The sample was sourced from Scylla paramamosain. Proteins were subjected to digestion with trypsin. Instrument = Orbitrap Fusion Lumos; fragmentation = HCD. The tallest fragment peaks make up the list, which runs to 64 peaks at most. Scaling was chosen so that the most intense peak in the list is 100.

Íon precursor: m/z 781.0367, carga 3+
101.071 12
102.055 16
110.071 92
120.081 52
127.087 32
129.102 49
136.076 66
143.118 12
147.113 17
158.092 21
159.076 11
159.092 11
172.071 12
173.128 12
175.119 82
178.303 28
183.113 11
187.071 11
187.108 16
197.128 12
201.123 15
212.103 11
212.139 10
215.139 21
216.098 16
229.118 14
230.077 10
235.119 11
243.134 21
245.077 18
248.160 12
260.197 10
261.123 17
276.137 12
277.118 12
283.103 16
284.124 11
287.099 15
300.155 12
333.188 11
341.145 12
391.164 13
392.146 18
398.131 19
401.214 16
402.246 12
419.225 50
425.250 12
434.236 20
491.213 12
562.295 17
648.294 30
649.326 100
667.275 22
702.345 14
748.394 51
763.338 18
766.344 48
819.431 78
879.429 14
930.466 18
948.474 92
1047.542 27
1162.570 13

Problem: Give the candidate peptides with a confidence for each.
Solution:
- M[+15.9949]KDEFVIEGNDVEAVSQTSAR (prob. 0.99)

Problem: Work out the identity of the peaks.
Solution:
- 101.07: imm. Q
- 102.06: imm. E
- 120.08: imm. F
- 158.09: y1-NH3
- 159.08: SA internal
- 172.07: GN internal
- 175.12: y1
- 187.07: EG internal
- 187.11: VS internal
- 201.12: VE-CO internal
- 212.14: b2-CH4SO
- 215.14: IE-CO internal
- 216.10: SQ internal
- 229.12: VE internal
- 230.08: ND internal
- 243.13: IE internal
- 245.08: DE internal
- 276.14: b2
- 277.12: EF internal
- 287.10: GND internal
- 300.16: IEG internal
- 333.19: y3
- 391.16: b3
- 392.15: DEF internal
- 401.21: y8-H2O++
- 434.24: y4
- 491.21: DEFV internal
- 562.30: y5
- 649.33: y6
- 667.28: b5
- 702.35: b6-CH4SO
- 748.39: y7
- 766.34: b6
- 819.43: y8
- 879.43: b7
- 930.47: y9-H2O
- 948.47: y9
- 1047.54: y10
- 1162.57: y11

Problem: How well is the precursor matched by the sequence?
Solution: Calculated m/z 781.0374 implies an error of -0.9 ppm.

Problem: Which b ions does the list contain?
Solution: b2, b3, b5, b6 and b7.

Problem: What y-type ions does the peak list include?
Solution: y1, y3, y4, y5, y6, y7, y8, y9, y10 and y11.